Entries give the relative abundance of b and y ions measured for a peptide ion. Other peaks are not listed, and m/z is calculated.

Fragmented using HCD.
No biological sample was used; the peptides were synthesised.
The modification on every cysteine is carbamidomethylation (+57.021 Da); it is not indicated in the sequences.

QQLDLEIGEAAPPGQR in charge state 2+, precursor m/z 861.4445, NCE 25
457.252/0.068 [y4],554.305/1.000 [y5],625.342/0.078 [y6],696.379/0.083 [y7],727.362/0.073 [b6],797.415/0.118 [y15(2+)],882.443/0.586 [y9],995.527/0.215 [y10],
1124.569/0.152 [y11],1168.584/0.083 [b11],1352.680/0.103 [y13],1465.765/0.090 [y14]

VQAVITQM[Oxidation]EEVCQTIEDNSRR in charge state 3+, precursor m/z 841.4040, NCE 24
175.119/0.017 [y1],228.134/0.492 [b2],299.171/0.473 [b3],398.240/0.190 [b4],511.324/0.066 [b5],532.295/0.022 [y4],612.372/0.013 [b6],639.796/0.019 [y10(2+)],
647.322/0.015 [y5],689.331/0.019 [y11(2+)],753.852/0.020 [y12(2+)],818.373/0.057 [y13(2+)],891.891/0.120 [y14(2+)],955.920/0.157 [y15(2+)],1006.444/0.705 [y16(2+)],1062.986/0.810 [y17(2+)],
1112.520/0.392 [y18(2+)],1148.039/1.000 [y19(2+)],1212.068/0.015 [y20(2+)]

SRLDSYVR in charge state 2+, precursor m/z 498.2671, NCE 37
175.119/1.000 [y1],236.629/0.003 [b4(2+)],244.140/0.172 [b2],274.187/0.069 [y2],280.145/0.012 [b5(2+)],357.224/0.032 [b3],361.677/0.006 [b6(2+)],376.701/0.003 [y6(2+)],
411.211/0.003 [b7(2+)],437.251/0.072 [y3],454.751/0.062 [y7(2+)],472.251/0.528 [b4],524.283/0.817 [y4],559.283/0.359 [b5],639.310/0.393 [y5],722.347/0.480 [b6],
752.394/0.492 [y6],821.415/0.110 [b7]

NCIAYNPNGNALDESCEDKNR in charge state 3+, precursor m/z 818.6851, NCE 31
175.119/0.099 [y1],275.081/0.875 [b2],289.162/0.087 [y2],388.165/0.395 [b3],417.257/0.196 [y3],454.698/0.021 [y7(2+)],459.202/0.199 [b4],532.284/0.068 [y4],
576.733/0.026 [y9(2+)],622.265/0.029 [b5],661.326/0.057 [y5],668.794/0.030 [y11(2+)],725.815/0.034 [y12(2+)],754.326/0.108 [y13(2+)],811.347/0.129 [y14(2+)],821.357/0.078 [y6],
859.874/1.000 [y15(2+)],908.389/0.259 [y7],916.895/0.222 [y16(2+)],998.427/0.133 [y17(2+)],1033.945/0.187 [y18(2+)],1037.432/0.172 [y8],1090.487/0.089 [y19(2+)],1152.459/0.282 [y9],
1265.543/0.148 [y10],1336.580/0.111 [y11],1450.623/0.054 [y12],1507.644/0.115 [y13],1621.687/0.030 [y14],1718.740/0.062 [y15]

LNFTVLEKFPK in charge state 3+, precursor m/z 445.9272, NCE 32
147.113/0.201 [y1],228.134/0.404 [b2],244.166/0.994 [y2],260.168/0.019 [y4(2+)],375.203/0.033 [b3],381.231/0.211 [y6(2+)],391.234/0.499 [y3],430.766/0.307 [y7(2+)],
476.250/0.022 [b4],481.289/0.268 [y8(2+)],519.329/0.354 [y4],554.824/0.283 [y9(2+)],575.319/0.033 [b5],595.334/0.023 [b10(2+)],611.845/0.148 [y10(2+)],648.372/0.563 [y5],
761.456/1.000 [y6],860.524/0.525 [y7],961.572/0.427 [y8],1108.640/0.008 [y9]

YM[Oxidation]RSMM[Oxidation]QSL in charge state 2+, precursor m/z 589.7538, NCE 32
132.102/0.539 [y1],219.134/0.726 [y2],311.106/0.114 [b2],343.143/0.172 [b5(2+)],416.661/0.335 [b6(2+)],434.704/0.070 [y7(2+)],467.207/0.206 [b3],480.690/0.222 [b7(2+)],
524.206/0.110 [b8(2+)],554.239/0.134 [b4],685.280/0.783 [b5],832.315/1.000 [b6],868.402/0.433 [y7],960.374/0.412 [b7],1047.406/0.166 [b8]

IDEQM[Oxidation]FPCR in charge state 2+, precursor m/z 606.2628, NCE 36
175.119/0.212 [y1],229.118/0.323 [b2],335.150/0.109 [y2],358.161/0.069 [b3],363.657/0.006 [y5(2+)],427.686/0.005 [y6(2+)],432.202/1.000 [y3],486.219/0.027 [b4],
579.271/0.588 [y4],633.255/0.017 [b5],726.306/0.259 [y5],854.365/0.112 [y6],983.407/0.091 [y7],1098.434/0.152 [y8]

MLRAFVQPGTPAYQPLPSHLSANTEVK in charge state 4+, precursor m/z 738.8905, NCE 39
147.113/0.254 [y1],201.120/0.078 [b3(2+)],245.132/0.063 [b2],246.181/0.243 [y2],310.173/0.036 [b5(2+)],359.707/0.035 [b6(2+)],375.224/0.029 [y3],401.233/0.152 [b3],
423.736/0.067 [b7(2+)],472.270/0.107 [b4],476.271/0.068 [y4],499.767/0.122 [y9(2+)],500.773/0.037 [b9(2+)],590.314/0.077 [y5],591.809/0.273 [y11(2+)],619.338/0.537 [b5],
648.351/0.064 [y12(2+)],661.352/0.083 [y6],696.878/0.112 [y13(2+)],718.407/0.614 [b6],748.384/0.359 [y7],829.430/0.031 [b15(2+)],842.439/0.027 [y15(2+)],846.465/1.000 [b7],
861.468/0.220 [y8],926.484/0.032 [y17(2+)],998.527/0.091 [y9],1000.540/0.121 [b9],1085.559/0.073 [y10],1101.587/0.091 [b10],1182.611/0.419 [y11],1295.695/0.055 [y12],
1392.748/0.314 [y13]

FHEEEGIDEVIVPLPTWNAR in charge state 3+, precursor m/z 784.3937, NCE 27
175.119/0.007 [y1],285.135/0.013 [b2],372.693/0.124 [y6(2+)],414.177/0.007 [b3],421.688/0.004 [b7(2+)],429.235/0.013 [y7(2+)],477.761/0.158 [y8(2+)],479.201/0.027 [b8(2+)],
527.296/0.085 [y9(2+)],543.220/0.014 [b4],543.722/0.174 [b9(2+)],546.278/0.011 [y4],593.257/0.209 [b10(2+)],647.326/0.013 [y5],649.799/0.059 [b11(2+)],672.262/0.023 [b5],
699.333/0.013 [b12(2+)],729.284/0.019 [b6],744.379/0.289 [y6],842.368/0.062 [b7],857.463/0.038 [y7],954.516/1.000 [y8],1053.584/0.110 [y9],1086.438/0.220 [b9],
1166.668/0.037 [y10],1185.506/0.304 [b10],1298.590/0.144 [b11],1397.658/0.079 [b12]

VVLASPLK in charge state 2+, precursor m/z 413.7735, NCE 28
147.113/0.070 [y1],199.144/0.292 [b2],312.228/0.020 [b3],314.705/0.026 [y6(2+)],357.250/0.105 [y3],444.282/0.095 [y4],515.319/0.153 [y5],628.403/1.000 [y6],
727.471/0.140 [y7]

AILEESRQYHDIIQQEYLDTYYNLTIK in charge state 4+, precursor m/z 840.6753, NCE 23
147.113/0.086 [y1],185.128/0.060 [b2],260.197/0.071 [y2],298.213/0.008 [b3],361.245/0.147 [y3],376.221/0.012 [y6(2+)],427.255/0.006 [b4],457.753/0.063 [y7(2+)],
474.329/0.059 [y4],508.277/0.059 [y8(2+)],523.607/0.006 [b13(3+)],565.790/0.021 [y9(2+)],566.293/0.128 [b14(3+)],588.372/0.169 [y5],608.979/0.131 [b15(3+)],614.309/0.041 [b10(2+)],
622.332/0.043 [y10(2+)],643.330/0.012 [b6],651.994/0.299 [b16(3+)],671.823/0.083 [b11(2+)],703.864/0.046 [y11(2+)],706.348/0.066 [b17(3+)],728.365/0.141 [b12(2+)],744.043/0.037 [b18(3+)],
751.435/0.650 [y6],768.385/0.010 [y12(2+)],782.385/0.015 [b19(3+)],784.907/0.361 [b13(2+)],799.431/0.009 [b7],816.068/0.157 [b20(3+)],832.414/0.118 [y13(2+)],848.936/0.476 [b14(2+)],
870.422/0.011 [b21(3+)],912.966/0.362 [b15(2+)],914.498/0.362 [y7],977.487/1.000 [b16(2+)],978.482/0.591 [y23(3+)],1000.486/0.034 [b24(3+)],1015.546/0.229 [y8],1059.019/0.572 [b17(2+)],
1090.553/0.017 [b9],1115.561/0.116 [b18(2+)],1130.573/0.529 [y9],1173.074/0.099 [b19(2+)],1223.598/0.059 [b20(2+)],1243.657/0.203 [y10],1305.130/0.027 [b21(2+)],1406.720/0.072 [y11],
1568.807/0.011 [b13]